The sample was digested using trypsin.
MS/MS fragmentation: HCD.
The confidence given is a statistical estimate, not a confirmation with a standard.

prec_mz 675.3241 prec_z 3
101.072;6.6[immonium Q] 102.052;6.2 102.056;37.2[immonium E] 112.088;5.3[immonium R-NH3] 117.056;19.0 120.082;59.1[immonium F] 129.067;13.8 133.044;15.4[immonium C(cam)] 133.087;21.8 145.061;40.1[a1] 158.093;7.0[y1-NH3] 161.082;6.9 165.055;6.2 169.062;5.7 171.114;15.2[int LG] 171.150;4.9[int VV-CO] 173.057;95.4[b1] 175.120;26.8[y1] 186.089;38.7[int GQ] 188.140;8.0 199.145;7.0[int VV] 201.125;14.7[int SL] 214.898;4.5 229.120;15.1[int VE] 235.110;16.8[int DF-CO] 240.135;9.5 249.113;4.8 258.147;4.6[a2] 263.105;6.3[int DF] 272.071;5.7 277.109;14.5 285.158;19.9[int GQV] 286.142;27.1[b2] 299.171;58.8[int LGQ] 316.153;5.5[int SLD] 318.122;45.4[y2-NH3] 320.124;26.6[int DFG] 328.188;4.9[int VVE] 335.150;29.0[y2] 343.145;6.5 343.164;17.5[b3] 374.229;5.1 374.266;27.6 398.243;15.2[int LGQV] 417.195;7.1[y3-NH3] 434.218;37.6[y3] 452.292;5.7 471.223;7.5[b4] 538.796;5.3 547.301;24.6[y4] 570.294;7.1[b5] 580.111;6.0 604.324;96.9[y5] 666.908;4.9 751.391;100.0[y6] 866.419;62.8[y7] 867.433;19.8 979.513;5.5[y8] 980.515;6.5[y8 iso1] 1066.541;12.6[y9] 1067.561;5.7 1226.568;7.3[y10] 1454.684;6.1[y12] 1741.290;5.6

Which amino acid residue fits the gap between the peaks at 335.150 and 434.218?
The interval measures 99.068 and matches valine (V), residue mass 99.068.

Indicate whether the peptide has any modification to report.
Yes - carbamylation on the N-terminus, carbamidomethylation on C8 and carbamidomethylation on C16.

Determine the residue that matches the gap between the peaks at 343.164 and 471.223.
The gap is 128.059, which matches glutamine (Q), residue mass 128.059.

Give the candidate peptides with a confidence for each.
#1 (+43.01)-ELGQVVEC(+57.02)SLDFGLVC(+57.02)R (0.99)

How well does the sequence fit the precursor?
Error in ppm: +0.1 (calculated m/z 675.3240).

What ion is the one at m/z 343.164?
Identity of m/z 343.164: b3 - the first 3 residues (ELG), charge 1+.

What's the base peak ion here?
mz=751.391; ion=y6; description=the last 6 residues (FGLVCR), charge 1+

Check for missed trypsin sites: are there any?
It has none.